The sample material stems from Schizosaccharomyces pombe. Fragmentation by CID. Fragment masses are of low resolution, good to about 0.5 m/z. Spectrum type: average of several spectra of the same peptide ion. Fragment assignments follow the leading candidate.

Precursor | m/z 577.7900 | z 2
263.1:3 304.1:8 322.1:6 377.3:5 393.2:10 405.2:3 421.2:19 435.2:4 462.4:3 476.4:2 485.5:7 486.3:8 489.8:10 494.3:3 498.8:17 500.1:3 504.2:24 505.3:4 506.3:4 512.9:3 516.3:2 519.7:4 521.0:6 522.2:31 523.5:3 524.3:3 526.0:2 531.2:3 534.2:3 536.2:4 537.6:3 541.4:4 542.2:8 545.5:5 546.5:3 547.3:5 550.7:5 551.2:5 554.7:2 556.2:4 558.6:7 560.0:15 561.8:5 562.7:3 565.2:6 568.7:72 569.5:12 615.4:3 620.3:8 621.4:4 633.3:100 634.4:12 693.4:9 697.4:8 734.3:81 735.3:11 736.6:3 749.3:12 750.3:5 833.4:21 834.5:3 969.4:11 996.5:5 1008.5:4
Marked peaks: 536.2 [y4], 633.3 [y5 +P], 734.3 [y6 +T], 833.4 [y7 +V], 996.5 [y8 +Y], 498.8 [y8²⁺], 542.2 [y9²⁺ +S], 322.1 [b3 +ASY], 421.2 [b4 +V], 522.2 [b5 +T], 1008.5 [b9], 489.8 [y8-H2O²⁺], 304.1 [b3-H2O], 504.2 [b5-H2O], 393.2 [a4], 568.7 [parent-H2O²⁺], 505.3 [b5-H2O M+1], 634.4 [y5 M+1], 735.3 [y6 M+1], 834.5 [y7 M+1]
Likeliest peptide: ASYVTPPYEK
Estimated confidence: 99%
Other contenders: nothing close
Modifications: none
Elemental formula: C54H79N11O17
Calculated monoisotopic mass: 1153.5655 Da
From protein: Aconitase-ribosomal protein bL21m fusion protein (aco2, Q9P7D4)
Protein's organism: Schizosaccharomyces pombe
Residues the ladder does not order: P7-E9